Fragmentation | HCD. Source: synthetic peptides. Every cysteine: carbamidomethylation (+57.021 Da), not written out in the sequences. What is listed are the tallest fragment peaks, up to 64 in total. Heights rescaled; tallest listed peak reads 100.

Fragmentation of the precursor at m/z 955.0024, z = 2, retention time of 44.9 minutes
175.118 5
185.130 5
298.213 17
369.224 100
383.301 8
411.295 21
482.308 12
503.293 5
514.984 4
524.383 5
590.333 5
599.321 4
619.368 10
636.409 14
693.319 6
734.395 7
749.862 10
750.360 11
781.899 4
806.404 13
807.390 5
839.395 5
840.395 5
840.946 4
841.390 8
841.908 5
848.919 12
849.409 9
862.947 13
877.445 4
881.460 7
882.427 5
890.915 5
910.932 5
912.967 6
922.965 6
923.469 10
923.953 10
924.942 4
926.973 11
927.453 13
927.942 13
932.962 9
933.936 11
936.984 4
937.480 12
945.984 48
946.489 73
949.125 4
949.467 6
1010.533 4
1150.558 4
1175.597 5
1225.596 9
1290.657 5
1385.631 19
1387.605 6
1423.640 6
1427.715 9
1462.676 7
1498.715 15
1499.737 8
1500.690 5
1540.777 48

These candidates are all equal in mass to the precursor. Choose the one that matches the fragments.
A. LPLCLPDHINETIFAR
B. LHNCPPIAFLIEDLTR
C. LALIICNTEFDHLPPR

C, which is LALIICNTEFDHLPPR. Matched b and y ion counts: 2 for A, 1 for B and 21 for C.

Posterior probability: 99%
Assignments: y1+ (175.118) | b2+ (185.130) | b3+ (298.213) | y3+ (369.224) | a4+ (383.301) | b4+ (411.295) | y4+ (482.308) | b5+ (524.383) | y5+ (619.368) | y11++ (693.319) | y6+ (734.395) | y12++ (749.862) | y12++ 13C (750.360) | y13++ (806.404) | y14++ (862.947) | y7+ (881.460) | precursor-H2O++ (945.984) | precursor-NH3++ (946.489) | b9-H2O+ (1010.533) | b10+ (1175.597) | y10+ (1225.596) | b11+ (1290.657) | y11+ (1385.631) | b12+ (1427.715) | y12+ (1498.715) | b13+ (1540.777)